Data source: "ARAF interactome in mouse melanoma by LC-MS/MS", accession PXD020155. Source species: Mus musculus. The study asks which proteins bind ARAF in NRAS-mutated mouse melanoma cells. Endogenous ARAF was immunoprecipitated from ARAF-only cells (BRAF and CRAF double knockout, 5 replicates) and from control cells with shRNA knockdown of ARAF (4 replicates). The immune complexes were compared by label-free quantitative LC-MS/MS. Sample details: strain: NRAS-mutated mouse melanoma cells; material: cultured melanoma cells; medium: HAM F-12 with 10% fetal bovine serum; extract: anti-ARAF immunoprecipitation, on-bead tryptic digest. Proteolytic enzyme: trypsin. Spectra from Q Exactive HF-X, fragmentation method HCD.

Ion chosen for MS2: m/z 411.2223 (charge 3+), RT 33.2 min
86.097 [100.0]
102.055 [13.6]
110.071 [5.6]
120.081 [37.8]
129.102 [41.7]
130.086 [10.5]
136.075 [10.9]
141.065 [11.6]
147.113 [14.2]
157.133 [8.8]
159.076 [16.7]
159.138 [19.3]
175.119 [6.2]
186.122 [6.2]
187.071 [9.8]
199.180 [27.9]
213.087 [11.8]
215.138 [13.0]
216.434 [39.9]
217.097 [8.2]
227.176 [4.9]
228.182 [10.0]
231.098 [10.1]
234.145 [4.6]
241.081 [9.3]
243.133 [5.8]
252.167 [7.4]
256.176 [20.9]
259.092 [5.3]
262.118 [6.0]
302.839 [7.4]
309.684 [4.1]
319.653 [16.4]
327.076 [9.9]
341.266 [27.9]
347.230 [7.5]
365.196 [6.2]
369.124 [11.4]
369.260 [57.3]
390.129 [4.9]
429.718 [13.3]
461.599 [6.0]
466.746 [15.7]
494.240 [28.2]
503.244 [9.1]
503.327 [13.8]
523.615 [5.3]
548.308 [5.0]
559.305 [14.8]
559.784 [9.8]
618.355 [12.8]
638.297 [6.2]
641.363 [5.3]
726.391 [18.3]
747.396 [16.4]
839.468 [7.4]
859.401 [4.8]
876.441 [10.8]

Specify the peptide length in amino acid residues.
Residues: 10.

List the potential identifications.
LLEEEDSRLK
Assignment confidence: 0.99

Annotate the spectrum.
immonium L/I 86.097
immonium E 102.055
y1-H2O 129.102
y1-NH3 130.086
y1 147.113
a2 199.180
b2 227.176
y4++ 252.167
y5++ 309.684
y6-H2O++ 365.196
y7-H2O++ 429.718
y8-H2O++ 494.240
y8++ 503.244
y4 503.327
y9++ 559.784
y5 618.355
y6 747.396
y7 876.441

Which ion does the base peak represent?
Assignment for m/z 86.097: immonium L/I, i.e. the immonium ion of leucine or isoleucine.

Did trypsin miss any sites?
Yes, 1: after R8.